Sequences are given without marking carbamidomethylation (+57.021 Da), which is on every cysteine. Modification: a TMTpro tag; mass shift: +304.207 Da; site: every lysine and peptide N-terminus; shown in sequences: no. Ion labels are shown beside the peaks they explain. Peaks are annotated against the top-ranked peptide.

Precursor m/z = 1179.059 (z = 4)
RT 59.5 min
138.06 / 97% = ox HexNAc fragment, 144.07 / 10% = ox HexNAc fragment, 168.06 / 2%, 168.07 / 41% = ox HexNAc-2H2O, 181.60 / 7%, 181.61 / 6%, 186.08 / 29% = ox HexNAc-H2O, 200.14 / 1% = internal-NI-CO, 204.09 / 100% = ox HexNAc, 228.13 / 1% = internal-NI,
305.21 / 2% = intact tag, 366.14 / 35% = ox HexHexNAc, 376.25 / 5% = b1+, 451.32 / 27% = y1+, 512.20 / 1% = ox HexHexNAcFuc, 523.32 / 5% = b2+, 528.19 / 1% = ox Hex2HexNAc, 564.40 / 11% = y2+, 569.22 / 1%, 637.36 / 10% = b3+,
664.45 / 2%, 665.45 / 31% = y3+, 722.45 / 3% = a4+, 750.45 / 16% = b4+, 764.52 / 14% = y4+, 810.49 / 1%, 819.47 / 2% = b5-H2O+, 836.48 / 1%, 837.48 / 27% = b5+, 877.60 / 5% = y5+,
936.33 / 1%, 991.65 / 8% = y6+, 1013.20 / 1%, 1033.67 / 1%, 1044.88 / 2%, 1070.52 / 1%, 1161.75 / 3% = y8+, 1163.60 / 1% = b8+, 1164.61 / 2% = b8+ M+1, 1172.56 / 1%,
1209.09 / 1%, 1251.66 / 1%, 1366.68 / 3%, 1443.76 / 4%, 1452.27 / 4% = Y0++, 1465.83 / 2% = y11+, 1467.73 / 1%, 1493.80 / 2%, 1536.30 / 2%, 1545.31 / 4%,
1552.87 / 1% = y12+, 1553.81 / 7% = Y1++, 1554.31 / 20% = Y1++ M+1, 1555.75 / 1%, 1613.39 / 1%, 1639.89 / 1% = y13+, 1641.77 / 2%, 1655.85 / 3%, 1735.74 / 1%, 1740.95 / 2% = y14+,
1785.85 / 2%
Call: AFNISPNDTSSGSCGINLVTLK and an N-glycan of composition HexNAc5Hex4Fuc1 (+1809.666 Da), position not fixed by the fragments 90%
Observed mass: 4712.207 Da

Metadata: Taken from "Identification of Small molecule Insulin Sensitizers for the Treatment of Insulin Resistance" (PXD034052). The sample originates from Mus musculus. Experimental condition: multiplex: pooled TMTpro-16plex channels of mixed experimental conditions. Proteolytic enzyme: trypsin. The fragmentation method was HCD, and the measurements were made on Orbitrap Eclipse.